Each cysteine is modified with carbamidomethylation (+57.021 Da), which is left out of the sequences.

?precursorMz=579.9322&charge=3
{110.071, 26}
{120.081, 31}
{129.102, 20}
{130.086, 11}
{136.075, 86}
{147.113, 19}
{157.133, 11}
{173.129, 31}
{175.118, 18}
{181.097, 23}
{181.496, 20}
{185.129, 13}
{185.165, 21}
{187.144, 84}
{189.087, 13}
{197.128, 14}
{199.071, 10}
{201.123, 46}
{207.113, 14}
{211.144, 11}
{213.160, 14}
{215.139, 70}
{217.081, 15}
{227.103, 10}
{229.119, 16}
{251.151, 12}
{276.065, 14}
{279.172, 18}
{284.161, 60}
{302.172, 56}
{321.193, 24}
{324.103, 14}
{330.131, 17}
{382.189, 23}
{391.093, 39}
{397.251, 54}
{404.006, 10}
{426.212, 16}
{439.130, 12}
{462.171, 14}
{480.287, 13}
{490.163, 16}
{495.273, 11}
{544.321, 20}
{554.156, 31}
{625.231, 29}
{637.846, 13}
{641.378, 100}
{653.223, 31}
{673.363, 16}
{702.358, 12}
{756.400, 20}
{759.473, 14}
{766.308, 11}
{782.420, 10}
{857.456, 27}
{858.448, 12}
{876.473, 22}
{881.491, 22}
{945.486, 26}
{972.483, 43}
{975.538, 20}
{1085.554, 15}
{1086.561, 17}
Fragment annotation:
147.113  y1
397.251  y3
544.321  y4
641.378  y5
321.193  y5²⁺
756.400  y6
857.456  y7
972.483  y8
1085.554  y9
324.103  b2
439.130  b3
554.156  b4
653.223  b5
766.308  b6
129.102  y1-H2O
130.086  y1-NH3
625.231  a5
330.131  int. DDV
382.189  int. PFH
391.093  int. CDD
490.163  int. CDDV
495.273  int. PFHL
110.071  imm H
120.081  imm F
136.075  imm Y
1086.561  y9+i
Best candidate: YCDDVLDTDPFHLK
Est. probability: 99%
Mods: only the fixed ones
Calculated mass: 1736.7716 Da
Precursor error: +1.8 ppm
Share of listed intensity explained: 47%
Protein: peptidylprolyl isomerase (TGME49_243410, S8FA21)
Protein positions: 203-216
Taxon: Toxoplasma gondii
Precursor neutral mass: 1736.775 Da
Residues whose order the peaks leave open: Y1-C2, H12-L13

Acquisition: The specimen is from Toxoplasma gondii ME49. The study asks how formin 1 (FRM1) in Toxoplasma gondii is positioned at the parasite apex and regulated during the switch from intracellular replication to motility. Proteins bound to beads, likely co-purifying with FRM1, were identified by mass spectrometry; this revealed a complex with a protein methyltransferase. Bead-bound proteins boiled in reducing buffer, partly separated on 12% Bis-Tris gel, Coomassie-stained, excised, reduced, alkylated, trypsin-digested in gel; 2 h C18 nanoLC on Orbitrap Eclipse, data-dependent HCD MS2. Experimental condition: strain: ME49; extract: in-gel tryptic digest. Proteolysis was carried out with trypsin. Acquired on Orbitrap Eclipse.